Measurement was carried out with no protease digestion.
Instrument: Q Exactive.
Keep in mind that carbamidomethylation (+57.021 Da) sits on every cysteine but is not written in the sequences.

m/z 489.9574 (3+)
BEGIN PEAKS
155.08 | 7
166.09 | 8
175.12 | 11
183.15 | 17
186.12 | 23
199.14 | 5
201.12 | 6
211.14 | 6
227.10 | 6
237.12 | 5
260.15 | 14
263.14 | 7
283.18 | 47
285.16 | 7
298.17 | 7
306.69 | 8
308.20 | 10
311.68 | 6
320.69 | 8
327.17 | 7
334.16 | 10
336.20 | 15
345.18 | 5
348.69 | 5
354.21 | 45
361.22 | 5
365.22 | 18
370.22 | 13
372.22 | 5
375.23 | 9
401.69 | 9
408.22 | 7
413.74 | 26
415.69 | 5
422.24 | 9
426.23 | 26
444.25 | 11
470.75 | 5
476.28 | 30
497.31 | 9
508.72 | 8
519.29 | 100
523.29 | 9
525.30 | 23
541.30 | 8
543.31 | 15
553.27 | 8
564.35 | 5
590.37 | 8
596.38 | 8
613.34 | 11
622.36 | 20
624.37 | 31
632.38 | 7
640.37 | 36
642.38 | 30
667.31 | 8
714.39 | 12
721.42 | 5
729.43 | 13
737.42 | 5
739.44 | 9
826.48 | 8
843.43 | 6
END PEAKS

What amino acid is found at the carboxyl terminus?
F, that is, phenylalanine.

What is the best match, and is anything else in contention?
ESKVVVPPLPGKAF - near certain, 99%

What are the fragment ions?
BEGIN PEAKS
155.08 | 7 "int(PG)"
166.09 | 8 "y1"
175.12 | 11 "n/a"
183.15 | 17 "int(PL-28)"
186.12 | 23 "int(GK)"
199.14 | 5 "int(VV)"
201.12 | 6 "n/a"
211.14 | 6 "int(PL)"
227.10 | 6 "n/a"
237.12 | 5 "y2"
260.15 | 14 "y5^2"
263.14 | 7 "n/a"
283.18 | 47 "int(PGK)"
285.16 | 7 "n/a"
298.17 | 7 "n/a"
306.69 | 8 "n/a"
308.20 | 10 "int(PPL)"
311.68 | 6 "n/a"
320.69 | 8 "n/a"
327.17 | 7 "b3-18"
334.16 | 10 "n/a"
336.20 | 15 "n/a"
345.18 | 5 "b3"
348.69 | 5 "n/a"
354.21 | 45 "int(PGKA)"
361.22 | 5 "b7-18^2"
365.22 | 18 "y3"
370.22 | 13 "b7^2"
372.22 | 5 "n/a"
375.23 | 9 "y11^3"
401.69 | 9 "n/a"
408.22 | 7 "n/a"
413.74 | 26 "y8^2"
415.69 | 5 "n/a"
422.24 | 9 "y4"
426.23 | 26 "b4-18"
444.25 | 11 "b4"
470.75 | 5 "n/a"
476.28 | 30 "n/a"
497.31 | 9 "n/a"
508.72 | 8 "n/a"
519.29 | 100 "y5"
523.29 | 9 "n/a"
525.30 | 23 "b5-18"
541.30 | 8 "n/a"
543.31 | 15 "b5"
553.27 | 8 "n/a"
564.35 | 5 "int(PLPGKA)"
590.37 | 8 "int(PPLPGK)"
596.38 | 8 "n/a"
613.34 | 11 "n/a"
622.36 | 20 "n/a"
624.37 | 31 "b6-18"
632.38 | 7 "y6"
640.37 | 36 "n/a"
642.38 | 30 "b6"
667.31 | 8 "n/a"
714.39 | 12 "n/a"
721.42 | 5 "b7-18"
729.43 | 13 "y7"
737.42 | 5 "n/a"
739.44 | 9 "b7"
826.48 | 8 "y8"
843.43 | 6 "n/a"
END PEAKS